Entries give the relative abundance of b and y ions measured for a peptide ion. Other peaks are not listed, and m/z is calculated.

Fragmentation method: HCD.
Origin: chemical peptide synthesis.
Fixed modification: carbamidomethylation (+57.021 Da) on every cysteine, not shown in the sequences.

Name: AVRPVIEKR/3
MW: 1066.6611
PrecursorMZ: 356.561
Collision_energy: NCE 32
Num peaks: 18
164.111 92 b3++
171.113 65 b2+
175.119 856 y1+
212.637 24 b4++
262.171 12 b5++
273.174 36 y4++
303.214 691 y2+
327.214 514 b3+
371.235 58 y6++
424.267 93 b4+
432.257 999 y3+
449.285 311 y7++
498.819 496 y8++
523.335 971 b5+
545.341 417 y4+
636.419 91 b6+
644.409 68 y5+
741.462 255 y6+

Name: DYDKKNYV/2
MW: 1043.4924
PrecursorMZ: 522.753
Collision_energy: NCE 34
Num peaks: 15
118.086 333 y1+
279.098 458 b2+
281.150 385 y2+
326.195 96 y5++
382.682 99 b6++
383.708 269 y6++
394.124 172 b3+
395.193 50 y3+
464.214 362 b7++
465.240 999 y7++
650.314 263 b5+
651.382 330 y5+
764.357 234 b6+
766.409 610 y6+
927.421 85 b7+

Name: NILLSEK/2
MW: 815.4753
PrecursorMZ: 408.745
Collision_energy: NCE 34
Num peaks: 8
147.113 390 y1+
228.134 221 b2+
276.155 248 y2+
341.218 53 b3+
363.187 999 y3+
476.271 606 y4+
589.356 829 y5+
702.440 43 y6+

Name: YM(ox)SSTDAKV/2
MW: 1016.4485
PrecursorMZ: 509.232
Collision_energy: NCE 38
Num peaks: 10
118.086 148 y1+
246.181 999 y2+
311.106 789 b2+
317.218 829 y3+
398.138 67 b3+
432.245 243 y4+
533.293 190 y5+
620.325 264 y6+
707.357 889 y7+
854.392 310 y8+

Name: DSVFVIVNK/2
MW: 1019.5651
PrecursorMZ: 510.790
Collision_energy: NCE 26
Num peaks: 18
147.113 31 y1+
203.066 228 b2+
261.156 172 y2+
286.692 5 y5++
302.135 216 b3+
360.224 309 y3+
360.226 309 y6++
409.760 91 y7++
449.203 102 b4+
453.276 3 y8++
473.308 334 y4+
548.271 54 b5+
572.377 503 y5+
661.356 17 b6+
719.445 999 y6+
760.424 3 b7+
818.513 154 y7+
905.545 3 y8+

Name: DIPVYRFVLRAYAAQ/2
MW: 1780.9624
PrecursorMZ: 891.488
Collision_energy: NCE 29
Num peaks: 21
147.076 4 y1+
218.114 3 y2+
229.118 1 b2+
289.151 2 y3+
326.171 1 b3+
452.214 1 y4+
523.251 1 y5+
630.367 3 b10++
665.885 1 b11++
679.372 2 y11++
744.404 1 b6+
747.417 1 b12++
777.433 17 y13++
782.935 2 b13++
792.436 1 y7+
818.454 10 b14++
833.975 128 y14++
891.472 999 b7+
891.505 999 y8+
990.541 1 b8+
1038.573 3 y9+

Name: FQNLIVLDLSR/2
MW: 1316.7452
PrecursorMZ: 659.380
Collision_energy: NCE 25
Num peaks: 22
175.119 31 y1+
262.151 75 y2+
276.134 999 b2+
375.235 110 y3+
390.177 512 b3+
408.253 3 y7++
490.262 221 y4+
503.261 449 b4+
521.816 7 y9++
585.846 53 y10++
603.346 401 y5+
616.345 151 b5+
702.414 947 y6+
715.414 55 b6+
815.499 766 y7+
828.498 17 b7+
928.583 190 y8+
943.525 8 b8+
1042.625 708 y9+
1056.609 5 b9+
1143.641 1 b10+
1170.684 4 y10+

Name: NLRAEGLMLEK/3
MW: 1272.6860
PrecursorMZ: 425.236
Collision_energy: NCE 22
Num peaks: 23
147.113 219 y1+
192.621 23 b3++
195.123 23 y3++
228.134 64 b2+
260.644 262 y4++
276.155 98 y2+
292.661 54 b5++
317.186 57 y5++
321.172 25 b6++
345.696 56 y6++
377.714 31 b7++
384.235 31 b3+
389.239 485 y3+
499.776 75 b9++
520.280 999 y4+
523.787 680 y9++
580.329 486 y10++
584.315 85 b5+
633.364 53 y5+
641.337 239 b6+
690.385 206 y6+
754.421 157 b7+
885.461 24 b8+

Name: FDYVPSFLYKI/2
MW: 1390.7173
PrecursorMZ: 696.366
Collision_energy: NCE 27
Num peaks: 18
132.102 3 y1+
260.197 70 y2+
263.103 252 b2+
423.260 50 y3+
426.166 640 b3+
434.252 73 y7++
483.787 3 y8++
525.234 80 b4+
536.344 28 y4+
683.413 23 y5+
770.445 24 y6+
856.388 3 b7+
867.497 999 y7+
966.566 116 y8+
969.472 8 b8+
1129.629 117 y9+
1132.535 9 b9+
1244.656 38 y10+

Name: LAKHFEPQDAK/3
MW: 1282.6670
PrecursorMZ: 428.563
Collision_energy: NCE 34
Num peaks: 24
147.113 474 y1+
185.128 127 b2+
218.150 976 y2+
225.645 16 b4++
231.121 469 y4++
279.648 165 y5++
299.179 32 b5++
313.223 37 b3+
333.177 269 y3+
363.700 112 b6++
412.227 40 b7++
450.282 93 b4+
461.235 111 y4+
476.256 61 b8++
486.233 833 y8++
533.769 113 b9++
550.280 95 y9++
558.288 999 y5+
585.799 273 y10++
597.351 85 b5+
687.331 126 y6+
726.393 164 b6+
834.399 270 y7+
971.458 119 y8+

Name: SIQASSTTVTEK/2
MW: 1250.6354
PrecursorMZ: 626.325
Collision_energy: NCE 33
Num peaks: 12
147.113 666 y1+
201.123 905 b2+
329.182 526 b3+
377.203 209 y3+
400.219 195 b4+
526.267 502 y10++
577.319 245 y5+
678.367 285 y6+
765.399 500 y7+
852.431 937 y8+
923.468 999 y9+
1051.527 507 y10+

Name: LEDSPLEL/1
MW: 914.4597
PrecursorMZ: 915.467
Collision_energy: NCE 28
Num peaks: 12
243.134 218 b2+
261.145 91 y2+
358.161 50 b3+
374.229 43 y3+
445.193 130 b4+
471.281 999 y4+
542.246 285 b5+
558.313 122 y5+
655.330 239 b6+
673.340 28 y6+
784.372 269 b7+
802.383 16 y7+

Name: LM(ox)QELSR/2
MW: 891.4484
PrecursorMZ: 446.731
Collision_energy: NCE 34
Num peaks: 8
175.119 221 y1+
261.127 133 b2+
262.151 115 y2+
375.235 207 y3+
390.189 170 y6++
504.278 347 y4+
632.336 999 y5+
779.372 221 y6+